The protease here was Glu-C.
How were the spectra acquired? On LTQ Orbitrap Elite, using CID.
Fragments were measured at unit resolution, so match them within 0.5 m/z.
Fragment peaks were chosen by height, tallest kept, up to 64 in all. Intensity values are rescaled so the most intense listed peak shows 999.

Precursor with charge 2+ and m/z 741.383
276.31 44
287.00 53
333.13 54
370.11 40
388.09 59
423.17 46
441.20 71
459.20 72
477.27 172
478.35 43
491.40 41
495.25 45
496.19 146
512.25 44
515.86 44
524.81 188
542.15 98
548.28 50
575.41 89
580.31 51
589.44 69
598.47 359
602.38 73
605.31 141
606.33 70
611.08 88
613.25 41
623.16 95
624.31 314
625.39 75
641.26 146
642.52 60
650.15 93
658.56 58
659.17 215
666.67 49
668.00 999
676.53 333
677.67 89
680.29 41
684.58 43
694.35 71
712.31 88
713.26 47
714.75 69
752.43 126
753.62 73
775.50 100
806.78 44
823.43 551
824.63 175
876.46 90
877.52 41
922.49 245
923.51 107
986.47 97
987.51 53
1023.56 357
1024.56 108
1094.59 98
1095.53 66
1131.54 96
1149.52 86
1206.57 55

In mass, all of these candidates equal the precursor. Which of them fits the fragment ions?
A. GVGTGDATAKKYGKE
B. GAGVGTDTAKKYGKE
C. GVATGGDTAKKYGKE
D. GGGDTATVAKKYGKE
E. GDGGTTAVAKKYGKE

Pick D, GGGDTATVAKKYGKE.

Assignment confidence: very strong, 99%
What each peak is: 333.13 y3, 496.19 y4, 624.31 y5, 752.43 y6, 823.43 y7, 922.49 y8, 1023.56 y9, 512.25 y9²⁺, 1094.59 y10, 598.47 y11²⁺, 287.00 b4, 388.09 b5, 459.20 b6, 986.47 b11, 1149.52 b12, 575.41 b12²⁺, 1206.57 b13, 668.00 b14²⁺, 370.11 b5-H2O, 441.20 b6-H2O, 542.15 b7-H2O, 641.26 b8-H2O, 712.31 b9-H2O, 1131.54 b12-H2O, 625.39 y5 13C, 713.26 b9-H2O 13C, 753.62 y6 13C, 824.63 y7 13C, 923.51 y8 13C, 987.51 b11 13C, 1024.56 y9 13C, 1095.53 y10 13C